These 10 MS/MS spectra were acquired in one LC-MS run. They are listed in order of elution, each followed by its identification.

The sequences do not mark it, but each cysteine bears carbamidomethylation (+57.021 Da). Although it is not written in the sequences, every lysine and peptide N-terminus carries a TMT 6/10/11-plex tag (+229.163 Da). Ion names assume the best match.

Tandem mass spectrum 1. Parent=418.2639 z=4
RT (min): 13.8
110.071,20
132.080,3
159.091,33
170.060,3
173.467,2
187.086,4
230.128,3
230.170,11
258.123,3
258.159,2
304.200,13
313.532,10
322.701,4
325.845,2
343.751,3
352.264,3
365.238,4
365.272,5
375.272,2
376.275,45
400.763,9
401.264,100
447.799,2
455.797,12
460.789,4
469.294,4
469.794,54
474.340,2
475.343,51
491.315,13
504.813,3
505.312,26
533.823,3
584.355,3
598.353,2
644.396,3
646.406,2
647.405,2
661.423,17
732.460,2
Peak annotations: 376.275 y1 +K | 475.343 y2 +V | 661.423 y3 +W | 732.460 y4 +A | 343.751 b2 2+ +VK | 401.264 b3 2+ +D | 469.794 b4 2+ +H | 313.532 b4 3+ | 505.312 b5 2+ +A | 598.353 b6 2+ +W | 644.396 y3-NH3 | 322.701 y3-NH3 2+ | 460.789 b4-H2O 2+ | 230.128 AW-CO internal | 258.123 AW internal | 110.071 imm(H) | 159.091 imm(W) | 230.170 cleaved tag
Peptide: VKDHAWVK
Assignment confidence: near certain, 99%
Other contenders: n/a

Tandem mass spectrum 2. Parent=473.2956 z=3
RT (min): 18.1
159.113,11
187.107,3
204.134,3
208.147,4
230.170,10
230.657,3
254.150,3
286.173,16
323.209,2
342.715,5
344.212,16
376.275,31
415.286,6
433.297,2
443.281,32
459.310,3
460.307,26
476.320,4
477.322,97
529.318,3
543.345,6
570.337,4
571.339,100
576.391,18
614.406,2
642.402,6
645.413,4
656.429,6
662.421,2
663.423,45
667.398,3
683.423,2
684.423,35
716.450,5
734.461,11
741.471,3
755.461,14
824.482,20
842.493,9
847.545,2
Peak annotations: 376.275 y1 +K | 477.322 y2 +T | 576.391 y3 +V | 663.423 y4 +S | 734.461 y5 +A | 847.545 y6 +L | 344.212 b1 +N | 443.281 b2 +V | 571.339 b3 +Q | 684.423 b4 +L | 755.461 b5 +A | 842.493 b6 +S | 459.310 y2-H2O | 645.413 y4-H2O | 323.209 y4-H2O 2+ | 716.450 y5-H2O | 667.398 b4-NH3 | 824.482 b6-H2O | 415.286 a2 | 543.345 a3 | 656.429 a4 | 159.113 SV-CO internal | 187.107 SV internal | 230.170 cleaved tag
Peptide: NVQLASVTK
Assignment confidence: near certain, 99%
Other contenders: n/a

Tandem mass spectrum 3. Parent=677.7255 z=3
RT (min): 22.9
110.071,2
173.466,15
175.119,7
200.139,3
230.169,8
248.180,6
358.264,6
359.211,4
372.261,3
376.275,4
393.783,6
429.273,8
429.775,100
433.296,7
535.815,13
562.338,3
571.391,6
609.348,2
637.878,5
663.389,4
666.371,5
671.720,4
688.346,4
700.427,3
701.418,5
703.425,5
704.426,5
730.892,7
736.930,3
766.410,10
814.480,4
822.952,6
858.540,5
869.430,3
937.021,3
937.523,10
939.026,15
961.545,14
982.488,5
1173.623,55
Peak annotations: 175.119 y1 +R | 571.391 y5 | 700.427 y6 +E | 814.480 y7 +N | 961.545 y8 +F | 1173.623 y10 +PD | 372.261 b3 2+ +KGV | 858.540 b4 +D | 429.775 b4 2+ | 535.815 b6 2+ +PD | 609.348 b7 2+ +F | 666.371 b8 2+ +N | 730.892 b9 2+ +E | 766.410 b10 2+ +A | 822.952 b11 2+ +L | 671.720 prec-H2O 3+ | 230.169 cleaved tag
Peptide: KGVDPDFNEALIVR
Assignment confidence: near certain, 99%
Other contenders: n/a

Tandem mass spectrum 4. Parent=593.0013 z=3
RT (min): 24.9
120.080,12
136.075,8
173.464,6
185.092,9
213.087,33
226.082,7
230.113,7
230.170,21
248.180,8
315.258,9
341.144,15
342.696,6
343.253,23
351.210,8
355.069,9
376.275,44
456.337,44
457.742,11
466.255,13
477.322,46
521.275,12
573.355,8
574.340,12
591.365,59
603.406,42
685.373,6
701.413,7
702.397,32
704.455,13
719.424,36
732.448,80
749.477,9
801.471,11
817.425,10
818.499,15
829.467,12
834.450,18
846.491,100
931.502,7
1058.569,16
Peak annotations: 376.275 y1 +K | 477.322 y2 +T | 591.365 y3 +N | 719.424 y4 +Q | 834.450 y5 +D | 931.502 y6 +P | 466.255 y6 2+ | 343.253 b1 +I | 456.337 b2 +L | 603.406 b3 +F | 732.448 b4 +E | 846.491 b5 +N | 1058.569 b7 +PD | 573.355 y3-H2O | 574.340 y3-NH3 | 701.413 y4-H2O | 702.397 y4-NH3 | 351.210 y4-H2O 2+ | 817.425 y5-NH3 | 457.742 y6-NH3 2+ | 829.467 b5-NH3 | 315.258 a1 | 704.455 a4 | 818.499 a5 | 185.092 PD-CO internal | 213.087 PD internal | 341.144 ENP internal | 120.080 imm(F) | 230.170 cleaved tag
Peptide: ILFENPDQNTK
Assignment confidence: near certain, 99%
Other contenders: n/a

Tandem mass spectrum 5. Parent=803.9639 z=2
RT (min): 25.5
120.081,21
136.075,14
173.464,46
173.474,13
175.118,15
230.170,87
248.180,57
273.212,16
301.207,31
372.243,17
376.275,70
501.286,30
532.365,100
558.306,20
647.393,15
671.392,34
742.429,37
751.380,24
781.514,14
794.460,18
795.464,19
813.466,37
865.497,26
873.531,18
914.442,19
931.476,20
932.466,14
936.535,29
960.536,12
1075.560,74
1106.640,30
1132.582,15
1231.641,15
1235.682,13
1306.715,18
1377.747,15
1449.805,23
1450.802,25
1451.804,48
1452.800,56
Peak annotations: 376.275 y1 +K | 532.365 y3 +GV | 647.393 y4 +D | 794.460 y5 +F | 865.497 y6 +A | 936.535 y7 +A | 1106.640 y9 +GL | 1235.682 y10 +E | 1306.715 y11 +A | 301.207 b1 +A | 372.243 b2 +A | 501.286 b3 +E | 558.306 b4 +G | 671.392 b5 +L | 742.429 b6 +A | 813.466 b7 +A | 960.536 b8 +F | 1075.560 b9 +D | 1132.582 b10 +G | 1231.641 b11 +V | 273.212 a1 | 120.081 imm(F) | 230.170 cleaved tag
Peptide: AAEGLAAFDGVK
Assignment confidence: near certain, 99%
Other contenders: n/a

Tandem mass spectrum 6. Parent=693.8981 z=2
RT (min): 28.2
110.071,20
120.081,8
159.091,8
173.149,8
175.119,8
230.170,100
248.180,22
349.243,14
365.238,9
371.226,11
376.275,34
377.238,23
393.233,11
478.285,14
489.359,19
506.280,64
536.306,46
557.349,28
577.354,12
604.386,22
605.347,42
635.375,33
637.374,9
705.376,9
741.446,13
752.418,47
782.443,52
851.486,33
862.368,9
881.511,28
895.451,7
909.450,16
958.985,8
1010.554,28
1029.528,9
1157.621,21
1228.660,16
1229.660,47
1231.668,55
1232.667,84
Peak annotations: 376.275 y1 +K | 536.306 y2 +C | 635.375 y3 +V | 782.443 y4 +F | 881.511 y5 +V | 1010.554 y6 +E | 377.238 b1 +F | 506.280 b2 +E | 605.347 b3 +V | 752.418 b4 +F | 851.486 b5 +V | 349.243 a1 | 478.285 a2 | 577.354 a3 | 120.081 imm(F) | 230.170 cleaved tag
Peptide: FEVFVCK
Assignment confidence: near certain, 99%
Other contenders: n/a

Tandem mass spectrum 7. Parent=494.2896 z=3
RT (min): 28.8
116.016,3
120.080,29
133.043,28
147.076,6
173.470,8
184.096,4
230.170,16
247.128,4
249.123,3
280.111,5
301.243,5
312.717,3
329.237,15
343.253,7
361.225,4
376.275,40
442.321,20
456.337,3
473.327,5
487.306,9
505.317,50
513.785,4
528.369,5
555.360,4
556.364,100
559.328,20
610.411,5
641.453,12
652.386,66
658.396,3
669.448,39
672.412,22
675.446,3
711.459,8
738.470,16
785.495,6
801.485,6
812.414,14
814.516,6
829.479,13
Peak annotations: 376.275 y1 +K | 505.317 y2 +E | 652.386 y3 +F | 812.414 y4 +C | 329.237 b1 +V | 442.321 b2 +L | 556.364 b3 +N | 669.448 b4 +L | 829.479 b5 +C | 487.306 y2-H2O | 301.243 a1 | 528.369 a3 | 641.453 a4 | 801.485 a5 | 120.080 imm(F) | 133.043 imm(C(cam)) | 230.170 cleaved tag
Peptide: VLNLCFEK
Assignment confidence: near certain, 99%
Other contenders: n/a

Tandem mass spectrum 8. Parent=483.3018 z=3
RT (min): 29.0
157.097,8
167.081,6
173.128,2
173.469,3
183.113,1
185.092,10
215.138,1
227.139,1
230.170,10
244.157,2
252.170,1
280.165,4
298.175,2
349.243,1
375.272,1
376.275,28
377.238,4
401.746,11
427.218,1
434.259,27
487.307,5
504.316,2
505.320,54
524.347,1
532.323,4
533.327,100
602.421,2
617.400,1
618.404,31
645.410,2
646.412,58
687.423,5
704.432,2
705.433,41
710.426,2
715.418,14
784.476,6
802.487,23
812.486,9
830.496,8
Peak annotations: 376.275 y1 +K | 505.320 y2 +E | 618.404 y3 +L | 705.433 y4 +S | 802.487 y5 +P | 401.746 y5 2+ | 377.238 b1 +F | 434.259 b2 +G | 533.327 b3 +V | 646.412 b4 +I | 830.496 b6 +PS | 487.307 y2-H2O | 244.157 y2-H2O 2+ | 687.423 y4-H2O | 784.476 y5-H2O | 812.486 b6-H2O | 349.243 a1 | 157.097 GV internal | 167.081 PS-H2O internal | 185.092 PS internal | 280.165 IPS-H2O internal | 298.175 IPS internal | 427.218 PSLE internal | 230.170 cleaved tag
Peptide: FGVIPSLEK
Assignment confidence: near certain, 99%
Other contenders: n/a

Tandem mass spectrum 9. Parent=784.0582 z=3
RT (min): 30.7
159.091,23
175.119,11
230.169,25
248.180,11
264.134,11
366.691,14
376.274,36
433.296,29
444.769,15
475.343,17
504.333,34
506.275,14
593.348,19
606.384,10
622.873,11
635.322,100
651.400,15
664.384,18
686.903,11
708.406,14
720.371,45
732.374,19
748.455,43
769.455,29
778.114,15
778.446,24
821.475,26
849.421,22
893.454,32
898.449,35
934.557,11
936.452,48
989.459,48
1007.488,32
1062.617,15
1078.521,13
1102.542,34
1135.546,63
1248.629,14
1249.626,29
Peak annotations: 175.119 y1 +R | 720.371 y7 | 849.421 y8 +E | 936.452 y9 +S | 1007.488 y10 +A | 1078.521 y11 +A | 1135.546 y12 +G | 1248.629 y13 +I | 506.275 b2 +EF | 635.322 b3 +E | 732.374 b4 +P | 989.459 b6 +PC | 1102.542 b7 +L | 230.169 cleaved tag
Peptide: EFEPPCLIGAASEGGANVFR
Assignment confidence: near certain, 99%
Other contenders: n/a

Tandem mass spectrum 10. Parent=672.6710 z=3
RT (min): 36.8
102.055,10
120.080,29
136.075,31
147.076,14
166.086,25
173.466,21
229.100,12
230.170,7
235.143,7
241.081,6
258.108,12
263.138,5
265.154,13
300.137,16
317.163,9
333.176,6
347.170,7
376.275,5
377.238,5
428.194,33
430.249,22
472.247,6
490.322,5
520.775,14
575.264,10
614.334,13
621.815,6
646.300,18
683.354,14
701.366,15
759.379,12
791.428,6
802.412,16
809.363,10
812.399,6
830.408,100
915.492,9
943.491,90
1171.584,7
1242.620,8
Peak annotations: 166.086 y1 +F | 265.154 y2 +V | 430.249 b2 +AE | 614.334 b4 +PS | 701.366 b5 +S | 830.408 b6 +E | 943.491 b7 +L | 1171.584 b9 +PM | 1242.620 b10 +A | 683.354 b5-H2O | 812.399 b6-H2O | 802.412 a6 | 915.492 a7 | 229.100 PM internal | 235.143 YV-CO internal | 263.138 YV internal | 300.137 PMA internal | 347.170 AQF internal | 428.194 PMAQ internal | 575.264 PMAQF internal | 646.300 PMAQFA internal | 102.055 imm(E) | 120.080 imm(F) | 136.075 imm(Y) | 230.170 cleaved tag
Peptide: AEPSSELPMAQFAYVF
Assignment confidence: near certain, 99%
Other contenders: n/a

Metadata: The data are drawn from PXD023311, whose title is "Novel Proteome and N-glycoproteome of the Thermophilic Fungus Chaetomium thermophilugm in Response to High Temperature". Organism: Thermochaetoides thermophila. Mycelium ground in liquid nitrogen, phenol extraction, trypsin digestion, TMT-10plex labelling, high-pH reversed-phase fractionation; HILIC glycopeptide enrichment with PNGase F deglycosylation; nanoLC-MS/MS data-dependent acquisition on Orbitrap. Digestion: trypsin. Instrument and fragmentation method: Q Exactive Plus, HCD.